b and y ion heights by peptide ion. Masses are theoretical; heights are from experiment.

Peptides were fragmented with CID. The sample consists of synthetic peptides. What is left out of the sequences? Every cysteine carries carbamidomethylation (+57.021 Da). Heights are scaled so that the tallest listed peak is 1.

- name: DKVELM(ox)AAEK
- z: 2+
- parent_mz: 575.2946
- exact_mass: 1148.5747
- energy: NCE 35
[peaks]
906.460(1.000) <y8>
807.392(0.910) <y7>
517.781(0.650) <y9++>
343.198(0.260) <b3>
678.349(0.260) <y6>
244.129(0.200) <b2>
565.265(0.180) <y5>
1003.477(0.130) <b9>
472.240(0.090) <b4>
418.230(0.070) <y4>
874.434(0.070) <b8>
276.155(0.030) <y2>
347.193(0.030) <y3>
585.324(0.030) <b5>
732.360(0.030) <b6>
502.242(0.020) <b9++>
803.397(0.020) <b7>
453.734(0.010) <y8++>
//

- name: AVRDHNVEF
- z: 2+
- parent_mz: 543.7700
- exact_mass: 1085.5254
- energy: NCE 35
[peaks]
461.230(1.000) <b8++>
396.709(0.300) <b7++>
792.411(0.230) <b7>
347.175(0.140) <b6++>
579.300(0.060) <b5>
693.343(0.060) <b6>
295.129(0.030) <y2>
327.214(0.020) <b3>
442.241(0.020) <b4>
166.086(0.010) <y1>
394.197(0.010) <y3>
458.717(0.010) <y7++>
508.240(0.010) <y4>
760.326(0.010) <y6>
//

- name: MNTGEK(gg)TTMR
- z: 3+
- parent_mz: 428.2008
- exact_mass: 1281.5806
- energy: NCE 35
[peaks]
576.277(1.000) <y9++>
519.256(0.810) <y8++>
508.255(0.610) <y4>
407.207(0.580) <y3>
375.700(0.390) <y5++>
246.091(0.260) <b2>
468.732(0.250) <y7++>
388.174(0.220) <b6++>
306.159(0.180) <y2>
533.202(0.150) <b5>
347.138(0.100) <b3>
404.160(0.090) <b4>
175.119(0.060) <y1>
254.631(0.040) <y4++>
438.698(0.040) <b7++>
440.221(0.040) <y6++>
489.221(0.040) <b8++>
554.742(0.030) <b9++>
750.393(0.020) <y5>
936.457(0.020) <y7>
204.107(0.010) <y3++>
775.340(0.010) <b6>
//

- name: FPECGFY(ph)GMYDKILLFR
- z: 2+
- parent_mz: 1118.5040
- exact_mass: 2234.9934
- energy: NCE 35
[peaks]
789.535(1.000) <y6>
548.355(0.870) <y4>
1044.970(0.750) <y16++>
931.922(0.710) <y14++>
1255.687(0.560) <y10>
1447.474(0.440) <b11>
1067.625(0.410) <y8>
851.907(0.310) <y13++>
435.271(0.300) <y3>
661.440(0.260) <y5>
904.561(0.240) <y7>
1198.665(0.240) <y9>
1038.343(0.210) <b8>
981.321(0.200) <b7>
1498.716(0.200) <y11>
1702.806(0.190) <y13>
996.443(0.180) <y15++>
1332.447(0.150) <b10>
591.223(0.110) <b5>
1914.821(0.110) <b15>
738.292(0.100) <b6>
844.830(0.100) <b13++>
1575.568(0.100) <b12>
1688.652(0.100) <b13>
901.372(0.090) <b14++>
1169.383(0.090) <b9>
749.862(0.080) <y11++>
322.187(0.060) <y2>
534.202(0.050) <b4>
788.288(0.050) <b12++>
1801.737(0.050) <b14>
374.171(0.040) <b3>
957.914(0.030) <b15++>
1645.785(0.030) <y12>
1862.837(0.030) <y14>
1991.880(0.030) <y15>
628.347(0.020) <y10++>
//

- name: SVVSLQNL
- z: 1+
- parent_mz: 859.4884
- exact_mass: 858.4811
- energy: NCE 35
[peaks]
728.394(1.000) <b7>
614.351(0.920) <b6>
673.388(0.880) <y6>
574.320(0.750) <y5>
374.203(0.450) <y3>
486.292(0.310) <b5>
487.287(0.170) <y4>
373.208(0.130) <b4>
772.456(0.130) <y7>
286.176(0.100) <b3>
//

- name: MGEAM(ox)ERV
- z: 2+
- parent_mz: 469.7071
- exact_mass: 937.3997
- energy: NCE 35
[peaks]
807.367(1.000) <y7>
621.302(0.870) <y5>
411.168(0.650) <b7++>
550.265(0.480) <y4>
750.345(0.400) <y6>
403.230(0.350) <y3>
318.112(0.340) <b3>
189.069(0.280) <b2>
404.187(0.190) <y7++>
274.187(0.160) <y2>
389.149(0.160) <b4>
375.676(0.090) <y6++>
536.184(0.090) <b5>
275.636(0.040) <y4++>
665.227(0.040) <b6>
821.328(0.030) <b7>
311.155(0.020) <y5++>
//

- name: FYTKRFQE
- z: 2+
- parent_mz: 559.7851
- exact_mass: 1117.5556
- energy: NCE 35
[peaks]
808.431(1.000) <y6>
486.251(0.600) <y7++>
404.719(0.480) <y6++>
707.383(0.240) <y5>
579.289(0.230) <y4>
311.139(0.200) <b2>
412.187(0.100) <b3>
696.383(0.090) <b5>
276.119(0.060) <y2>
843.451(0.060) <b6>
354.195(0.050) <y5++>
423.187(0.040) <y3>
971.510(0.040) <b7>
422.229(0.030) <b6++>
//

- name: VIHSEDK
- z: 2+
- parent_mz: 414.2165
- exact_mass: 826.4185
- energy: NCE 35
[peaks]
615.273(1.000) <y5>
308.140(0.880) <y5++>
262.140(0.350) <y2>
478.214(0.260) <y4>
566.293(0.230) <b5>
350.219(0.200) <b3>
213.160(0.170) <b2>
364.682(0.160) <y6++>
681.320(0.120) <b6>
147.113(0.050) <y1>
728.357(0.040) <y6>
391.182(0.030) <y3>
437.251(0.020) <b4>
//

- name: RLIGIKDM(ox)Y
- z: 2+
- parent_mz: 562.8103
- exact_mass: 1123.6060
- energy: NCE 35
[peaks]
553.382(1.000) <b5>
440.298(0.670) <b4>
681.477(0.340) <b6>
796.504(0.300) <b7>
472.273(0.210) <b8++>
329.117(0.140) <y2>
398.756(0.120) <b7++>
383.277(0.110) <b3>
444.144(0.110) <y3>
572.238(0.090) <y4>
484.760(0.070) <y8++>
742.344(0.060) <y6>
182.081(0.050) <y1>
270.192(0.030) <b2>
685.323(0.020) <y5>
855.428(0.020) <y7>
968.512(0.020) <y8>
341.242(0.010) <b6++>
//

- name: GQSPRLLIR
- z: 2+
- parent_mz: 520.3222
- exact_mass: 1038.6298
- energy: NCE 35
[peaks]
865.525(1.000) <b8>
175.119(0.420) <y1>
752.441(0.280) <b7>
384.266(0.270) <y6++>
514.371(0.220) <y4>
186.087(0.140) <b2>
427.782(0.130) <y7++>
401.287(0.100) <y3>
273.119(0.070) <b3>
288.203(0.070) <y2>
491.811(0.060) <y8++>
526.273(0.040) <b5>
639.357(0.040) <b6>
767.525(0.030) <y6>
854.557(0.030) <y7>
335.740(0.010) <y5++>
//

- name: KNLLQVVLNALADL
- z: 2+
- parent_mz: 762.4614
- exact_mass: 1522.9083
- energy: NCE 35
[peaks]
696.440(1.000) <b6>
795.509(0.420) <b7>
639.401(0.400) <b12++>
729.414(0.310) <y7>
908.593(0.270) <b8>
547.340(0.240) <b10++>
1093.673(0.200) <b10>
1206.757(0.190) <b11>
597.372(0.170) <b5>
828.483(0.170) <y8>
603.882(0.160) <b11++>
616.330(0.150) <y6>
1022.636(0.130) <b9>
469.313(0.110) <b4>
927.551(0.110) <y9>
1055.609(0.080) <y10>
431.250(0.060) <y4>
502.287(0.060) <y5>
1277.794(0.060) <b12>
511.821(0.050) <b9++>
318.166(0.040) <y3>
247.129(0.030) <y2>
1168.694(0.030) <y11>
243.145(0.020) <b2>
356.229(0.020) <b3>
398.258(0.020) <b7++>
454.800(0.020) <b8++>
1281.778(0.020) <y12>
1392.821(0.010) <b13>
//

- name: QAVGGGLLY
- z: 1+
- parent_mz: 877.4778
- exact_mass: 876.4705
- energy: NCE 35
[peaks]
696.404(1.000) <b8>
678.382(0.768) <y7>
583.320(0.391) <b7>
579.314(0.246) <y6>
356.193(0.072) <b4>
408.249(0.058) <y3>
470.236(0.043) <b6>
295.165(0.029) <y2>
413.214(0.029) <b5>
522.292(0.029) <y5>
//

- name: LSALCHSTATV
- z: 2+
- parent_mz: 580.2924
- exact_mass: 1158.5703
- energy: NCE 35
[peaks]
521.753(1.000) <b10++>
941.451(0.500) <b9>
219.134(0.250) <y2>
959.461(0.240) <y9>
775.340(0.230) <y7>
480.234(0.200) <y9++>
870.414(0.200) <b8>
272.160(0.140) <b3>
201.123(0.130) <b2>
471.229(0.120) <b9++>
888.424(0.120) <y8>
1042.499(0.100) <b10>
615.310(0.080) <y6>
385.245(0.070) <b4>
290.171(0.060) <y3>
523.750(0.060) <y10++>
682.334(0.050) <b6>
388.174(0.040) <y7++>
478.251(0.040) <y5>
435.711(0.030) <b8++>
444.716(0.030) <y8++>
769.366(0.030) <b7>
545.275(0.020) <b5>
391.219(0.010) <y4>
//

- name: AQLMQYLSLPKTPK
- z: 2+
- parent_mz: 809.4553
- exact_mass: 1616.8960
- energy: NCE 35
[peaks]
570.361(1.000) <y5>
770.477(0.550) <y7>
1046.625(0.510) <y9>
883.561(0.460) <y8>
709.907(0.430) <y12++>
1174.683(0.360) <y10>
1374.745(0.310) <b12>
683.445(0.250) <y6>
1305.724(0.210) <y11>
1048.550(0.190) <b9>
653.365(0.170) <y11++>
735.349(0.150) <b6>
313.187(0.140) <b3>
345.213(0.140) <y3>
1418.808(0.140) <y12>
848.433(0.120) <b7>
244.166(0.090) <y2>
736.403(0.090) <b13++>
935.466(0.090) <b8>
572.286(0.080) <b5>
773.937(0.080) <y13++>
444.228(0.060) <b4>
587.845(0.050) <y10++>
473.308(0.030) <y4>
442.284(0.020) <y8++>
687.876(0.020) <b12++>
1273.697(0.020) <b11>
637.352(0.010) <b11++>
//